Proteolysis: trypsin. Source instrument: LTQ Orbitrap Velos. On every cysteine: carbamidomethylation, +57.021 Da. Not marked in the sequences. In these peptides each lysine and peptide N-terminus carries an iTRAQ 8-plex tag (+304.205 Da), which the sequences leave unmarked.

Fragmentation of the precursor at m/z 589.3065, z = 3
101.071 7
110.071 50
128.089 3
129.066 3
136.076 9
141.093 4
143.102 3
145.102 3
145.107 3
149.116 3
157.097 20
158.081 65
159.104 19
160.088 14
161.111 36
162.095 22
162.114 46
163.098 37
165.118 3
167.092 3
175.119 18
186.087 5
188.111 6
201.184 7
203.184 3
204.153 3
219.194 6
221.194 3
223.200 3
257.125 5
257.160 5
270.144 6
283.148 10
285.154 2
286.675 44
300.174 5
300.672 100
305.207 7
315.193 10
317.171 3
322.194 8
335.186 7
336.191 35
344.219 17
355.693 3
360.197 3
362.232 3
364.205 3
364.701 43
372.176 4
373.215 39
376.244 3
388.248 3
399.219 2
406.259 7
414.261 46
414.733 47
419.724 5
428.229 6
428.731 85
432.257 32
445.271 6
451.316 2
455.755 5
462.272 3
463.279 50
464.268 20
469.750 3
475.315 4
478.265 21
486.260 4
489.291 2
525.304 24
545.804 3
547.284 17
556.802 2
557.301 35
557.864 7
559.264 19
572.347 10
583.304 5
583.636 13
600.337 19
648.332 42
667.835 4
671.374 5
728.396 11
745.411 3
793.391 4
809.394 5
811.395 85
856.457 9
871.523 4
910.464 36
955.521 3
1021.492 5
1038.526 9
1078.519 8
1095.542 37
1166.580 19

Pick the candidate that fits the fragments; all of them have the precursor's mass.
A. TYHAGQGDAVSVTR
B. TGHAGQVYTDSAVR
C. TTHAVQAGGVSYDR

Option B. Series b and y, matched ions: 3 for A, 22 for B and 2 for C.

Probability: 99%
Assignments: 101.071 -> imm(Q); 110.071 -> imm(H); 129.066 -> AG internal; 136.076 -> imm(Y); 175.119 -> y1; 186.087 -> GQ internal; 257.125 -> AGQ internal; 257.160 -> y2-NH3; 285.154 -> GQV internal; 300.672 -> b3++; 336.191 -> b4++; 355.693 -> b5-H2O++; 364.701 -> b5++; 406.259 -> b1; 419.724 -> b6-H2O++; 428.731 -> b6++; 432.257 -> y4; 445.271 -> b2-H2O; 463.279 -> b2; 469.750 -> b7-NH3++; 478.265 -> b7++; 547.284 -> y5; 572.347 -> a3; 583.304 -> precursor-H2O+++; 583.636 -> precursor-NH3+++; 600.337 -> b3; 648.332 -> y6; 667.835 -> b10++; 671.374 -> b4; 728.396 -> b5; 793.391 -> y7-H2O; 811.395 -> y7; 856.457 -> b6; 910.464 -> y8; 955.521 -> b7; 1021.492 -> y9-NH3; 1038.526 -> y9; 1078.519 -> y10-NH3; 1095.542 -> y10; 1166.580 -> y11